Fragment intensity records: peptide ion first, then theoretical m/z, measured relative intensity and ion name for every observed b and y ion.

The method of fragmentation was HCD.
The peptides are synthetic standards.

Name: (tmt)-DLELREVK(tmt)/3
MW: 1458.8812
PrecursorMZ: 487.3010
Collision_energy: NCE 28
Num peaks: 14
345.197 100 b1
376.276 150 y1
380.748 20 y4(2+)
428.758 90 b5(2+)
437.290 999 y5(2+)
458.281 80 b2
475.344 110 y2
493.279 50 b6(2+)
501.811 10 y6(2+)
542.814 30 b7(2+)
558.353 210 y7(2+)
587.324 529 b3
604.387 130 y3
700.408 50 b4

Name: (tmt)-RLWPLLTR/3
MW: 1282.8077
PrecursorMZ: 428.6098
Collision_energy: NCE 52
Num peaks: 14
175.119 959 y1
193.639 999 b1(2+)
250.181 120 b2(2+)
276.167 190 y2
343.221 200 b3(2+)
386.271 230 b1
389.251 230 y3
391.747 200 b4(2+)
502.335 190 y4
555.355 20 b7(2+)
599.388 170 y5
685.435 30 b3
782.487 10 b4
785.467 10 y6

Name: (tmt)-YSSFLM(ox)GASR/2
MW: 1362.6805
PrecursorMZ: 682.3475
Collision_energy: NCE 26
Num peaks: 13
175.119 999 y1
262.151 100 y2
390.210 220 y4
393.234 719 b1
480.266 260 b2
567.298 170 b3
714.366 370 b4
827.450 669 b5
884.429 220 y8
971.461 619 y9
974.485 290 b6
1102.544 310 b8
1189.576 260 b9

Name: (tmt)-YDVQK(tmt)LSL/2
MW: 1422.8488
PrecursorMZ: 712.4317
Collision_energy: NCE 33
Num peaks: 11
393.234 260 b1
508.260 789 b2
546.826 639 b5(2+)
603.368 999 b6(2+)
607.329 170 b3
646.884 839 b7(2+)
689.476 180 y4
735.387 190 b4
817.534 160 y5
916.603 360 y6
1031.630 210 y7

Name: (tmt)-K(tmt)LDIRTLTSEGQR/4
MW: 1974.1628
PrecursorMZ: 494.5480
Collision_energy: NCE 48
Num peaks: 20
175.119 559 y1
294.218 100 b1(2+)
303.178 40 y2
350.760 70 b2(2+)
360.199 340 y3
362.246 40 b5(3+)
395.929 20 b6(3+)
408.273 999 b3(2+)
464.815 80 b4(2+)
467.306 20 b8(3+)
489.242 100 y4
496.317 30 b9(3+)
524.281 20 y9(2+)
576.274 180 y5
580.823 280 y10(2+)
587.428 30 b1
677.321 170 y6
790.405 60 y7
815.539 40 b3
891.453 100 y8

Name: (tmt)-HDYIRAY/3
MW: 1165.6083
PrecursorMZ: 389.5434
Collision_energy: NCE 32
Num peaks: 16
182.081 110 y1
184.118 699 b1(2+)
241.632 350 b2(2+)
253.118 40 y2
261.655 10 y4(2+)
323.163 70 b3(2+)
367.229 679 b1
409.219 490 y3
457.756 100 b5(2+)
482.256 779 b2
493.274 10 b6(2+)
522.303 999 y4
645.319 130 b3
685.367 420 y5
758.403 20 b4
800.394 190 y6

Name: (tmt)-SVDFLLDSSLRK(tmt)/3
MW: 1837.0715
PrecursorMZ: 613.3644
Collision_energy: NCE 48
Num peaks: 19
266.692 20 y2(2+)
317.202 410 b1
323.234 30 y3(2+)
366.750 30 y4(2+)
376.276 470 y1
410.266 380 y5(2+)
416.271 140 b2
467.780 10 y6(2+)
531.298 999 b3
580.864 10 y8(2+)
654.398 30 y9(2+)
678.366 380 b4
791.450 160 b5
819.525 80 y5
904.534 20 b6
934.552 30 y6
1019.561 40 b7
1047.636 40 y7
1160.720 10 y8

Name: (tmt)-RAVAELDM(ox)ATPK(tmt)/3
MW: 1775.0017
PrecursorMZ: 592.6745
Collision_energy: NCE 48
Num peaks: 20
193.639 70 b1(2+)
229.158 50 b2(2+)
237.168 130 y2(2+)
278.692 60 b3(2+)
314.211 100 b4(2+)
376.276 619 y1
378.732 480 b5(2+)
386.271 110 b1
435.274 120 b6(2+)
457.308 70 b2
473.328 999 y2
492.787 909 b7(2+)
556.377 70 b3
566.305 10 b8(2+)
574.376 80 y3
627.414 90 b4
645.413 50 y4
756.457 210 b5
869.541 30 b6
984.568 180 b7

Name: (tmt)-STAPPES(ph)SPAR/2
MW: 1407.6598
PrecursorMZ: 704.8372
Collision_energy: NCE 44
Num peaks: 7
175.119 689 y1
317.202 290 b1
343.209 140 y3
418.250 519 b2
430.241 100 y4
489.287 999 b3
586.340 60 b4

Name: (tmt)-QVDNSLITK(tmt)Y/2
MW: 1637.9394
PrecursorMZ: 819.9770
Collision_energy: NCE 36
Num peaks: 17
358.229 959 b1
457.297 310 b2
539.339 420 y2
572.324 999 b3
640.387 839 y3
686.367 320 b4
729.440 320 b9(2+)
753.471 430 y4
773.399 599 b5
866.555 190 y5
886.483 749 b6
953.587 200 y6
999.567 549 b7
1067.630 460 y7
1100.615 230 b8
1182.657 260 y8
1281.725 290 y9

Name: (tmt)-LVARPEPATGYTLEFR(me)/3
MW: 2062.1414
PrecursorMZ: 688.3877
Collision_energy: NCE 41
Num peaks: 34
189.135 789 y1
335.234 220 b4(2+)
336.203 999 y2
343.254 390 b1
383.760 40 b5(2+)
442.323 470 b2
448.282 310 b6(2+)
465.246 60 y3
496.808 30 b7(2+)
513.360 280 b3
532.327 50 b8(2+)
536.277 20 y9(2+)
578.330 70 y4
582.851 50 b9(2+)
584.803 20 y10(2+)
611.361 310 b10(2+)
669.461 30 b4
679.377 250 y5
692.893 290 b11(2+)
743.417 290 b12(2+)
799.959 60 b13(2+)
811.420 20 y14(2+)
842.441 70 y6
860.954 40 y15(2+)
864.480 70 b14(2+)
895.556 20 b6
899.462 120 y7
1000.510 140 y8
1071.547 80 y9
1168.600 230 y10
1221.715 30 b10
1297.642 20 y11
1394.695 150 y12
1485.826 20 b12

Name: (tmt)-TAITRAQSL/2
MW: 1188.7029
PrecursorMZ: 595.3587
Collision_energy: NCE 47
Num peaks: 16
132.102 230 y1
219.134 170 y2
331.218 410 b1
347.193 30 y3
386.748 150 b5(2+)
402.255 999 b2
422.266 20 b6(2+)
486.295 40 b7(2+)
515.339 859 b3
529.811 30 b8(2+)
574.331 70 y5
616.387 240 b4
675.378 100 y6
788.462 60 y7
843.525 20 b6
859.500 110 y8